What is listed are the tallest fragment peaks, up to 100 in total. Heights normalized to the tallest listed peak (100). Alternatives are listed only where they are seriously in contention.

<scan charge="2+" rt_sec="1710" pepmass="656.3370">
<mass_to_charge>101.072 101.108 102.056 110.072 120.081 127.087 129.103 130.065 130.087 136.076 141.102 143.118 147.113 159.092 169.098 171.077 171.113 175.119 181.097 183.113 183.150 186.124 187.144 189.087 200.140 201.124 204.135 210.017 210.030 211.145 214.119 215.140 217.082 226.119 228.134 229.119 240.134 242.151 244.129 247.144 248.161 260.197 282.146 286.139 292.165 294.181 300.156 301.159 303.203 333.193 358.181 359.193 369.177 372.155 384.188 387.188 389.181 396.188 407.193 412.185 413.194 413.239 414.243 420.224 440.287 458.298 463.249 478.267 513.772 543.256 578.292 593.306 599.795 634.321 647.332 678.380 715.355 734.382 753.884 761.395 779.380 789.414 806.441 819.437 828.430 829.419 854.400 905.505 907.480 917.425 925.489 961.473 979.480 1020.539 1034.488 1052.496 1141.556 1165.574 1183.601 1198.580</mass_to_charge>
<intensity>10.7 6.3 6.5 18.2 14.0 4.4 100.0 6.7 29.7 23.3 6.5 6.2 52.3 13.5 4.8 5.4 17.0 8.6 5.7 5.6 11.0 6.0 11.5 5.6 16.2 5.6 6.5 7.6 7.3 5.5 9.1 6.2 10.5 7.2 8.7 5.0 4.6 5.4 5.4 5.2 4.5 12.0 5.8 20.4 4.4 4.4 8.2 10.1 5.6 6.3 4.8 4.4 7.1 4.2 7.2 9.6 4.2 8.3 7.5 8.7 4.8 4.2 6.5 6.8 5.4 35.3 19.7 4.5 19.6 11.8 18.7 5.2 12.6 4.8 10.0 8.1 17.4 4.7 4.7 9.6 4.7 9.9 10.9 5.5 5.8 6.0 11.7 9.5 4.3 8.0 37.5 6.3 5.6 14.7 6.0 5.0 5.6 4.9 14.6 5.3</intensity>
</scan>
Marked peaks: 147.113 (y1), 333.193 (y2), 420.224 (y3), 578.292 (y5), 715.355 (y6), 358.181 (y6(2+)), 828.430 (y7), 925.489 (y8), 463.249 (y8(2+)), 513.772 (y9(2+)), 1141.556 (y10), 1198.580 (y11), 599.795 (y11(2+)), 171.113 (b2), 286.139 (b3), 387.188 (b4), 734.382 (b7), 979.480 (b10), 1165.574 (b11), 129.103 (y1-H2O), 130.087 (y1-NH3), 907.480 (y8-H2O), 369.177 (b4-H2O), 961.473 (b10-H2O), 143.118 (a2), 359.193 (a4), 647.332 (parent-H2O(2+)), 593.306 (internal PLHSAS), 101.108 (immonium K), 110.072 (immonium H), 159.092 (immonium W)
Putative peptide: LGDTPLHSASWK
Certainty: confident
Chemical formula: C59H90N16O18
Precursor mass error: -1.9 ppm
Explained intensity: 47%
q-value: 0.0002
Source protein: Osteoclast-stimulating factor 1 (LOC116295876, A0A6P8I444)
Residues: 144-155
Measured neutral mass: 1310.659 Da
Order not shown by the fragments: S8-A9
Likely also present: KYDVQGYPTLK, charge 2, m/z 656.35; its peaks: 260.197 (y2), 292.165 (b2), 407.193 (b3), 458.298 (y4), 634.321 (b5), 678.380 (y6), 806.441 (y7), 854.400 (b7), 905.505 (y8), 1020.539 (y9), 1183.601 (y10)

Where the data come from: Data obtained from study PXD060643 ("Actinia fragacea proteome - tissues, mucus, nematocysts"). The origin of the sample is Actinia fragacea. The sample: extract: SDT buffer protein extract, trypsin digest. Proteins were subjected to digestion with trypsin. Acquired on Q Exactive HF with HCD.